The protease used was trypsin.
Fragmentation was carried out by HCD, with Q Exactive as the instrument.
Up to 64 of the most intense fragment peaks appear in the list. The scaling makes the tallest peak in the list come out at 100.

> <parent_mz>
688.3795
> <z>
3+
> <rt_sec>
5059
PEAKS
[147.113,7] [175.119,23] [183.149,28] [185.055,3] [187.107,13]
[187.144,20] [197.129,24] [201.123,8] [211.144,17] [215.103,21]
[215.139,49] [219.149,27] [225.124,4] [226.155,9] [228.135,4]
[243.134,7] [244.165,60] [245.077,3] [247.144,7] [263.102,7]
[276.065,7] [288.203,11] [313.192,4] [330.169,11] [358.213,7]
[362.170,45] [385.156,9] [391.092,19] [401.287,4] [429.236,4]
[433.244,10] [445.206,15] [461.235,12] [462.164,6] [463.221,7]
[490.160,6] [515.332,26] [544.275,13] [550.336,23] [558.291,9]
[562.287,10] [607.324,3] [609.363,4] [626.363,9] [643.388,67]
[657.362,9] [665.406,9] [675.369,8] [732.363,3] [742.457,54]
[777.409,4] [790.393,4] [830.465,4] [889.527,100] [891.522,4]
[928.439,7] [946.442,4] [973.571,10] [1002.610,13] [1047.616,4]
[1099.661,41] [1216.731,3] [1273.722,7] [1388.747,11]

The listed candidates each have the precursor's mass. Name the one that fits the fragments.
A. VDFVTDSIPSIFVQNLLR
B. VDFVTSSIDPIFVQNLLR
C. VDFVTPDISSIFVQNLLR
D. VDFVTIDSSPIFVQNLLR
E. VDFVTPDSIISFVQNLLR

Final answer: D, VDFVTIDSSPIFVQNLLR.

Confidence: secure, 99%
Fragment annotation: 175.119 y1 | 288.203 y2 | 401.287 y3 | 515.332 y4 | 643.388 y5 | 742.457 y6 | 889.527 y7 | 1002.610 y8 | 1099.661 y9 | 550.336 y9++ | 1273.722 y11 | 1388.747 y12 | 215.103 b2 | 362.170 b3 | 461.235 b4 | 562.287 b5 | 675.369 b6 | 790.393 b7 | 626.363 y5-NH3 | 544.275 b5-H2O | 657.362 b6-H2O | 946.442 b9-H2O | 187.107 a2 | 433.244 a4 | 183.149 internal PI-CO | 187.144 internal TI-CO | 197.129 internal TI-H2O | 201.123 internal VT | 211.144 internal PI | 215.139 internal TI | 219.149 internal FV-CO | 228.135 internal VQ | 247.144 internal FV | 263.102 internal DF | 358.213 internal PIF | 429.236 internal VTID | 463.221 internal DFVT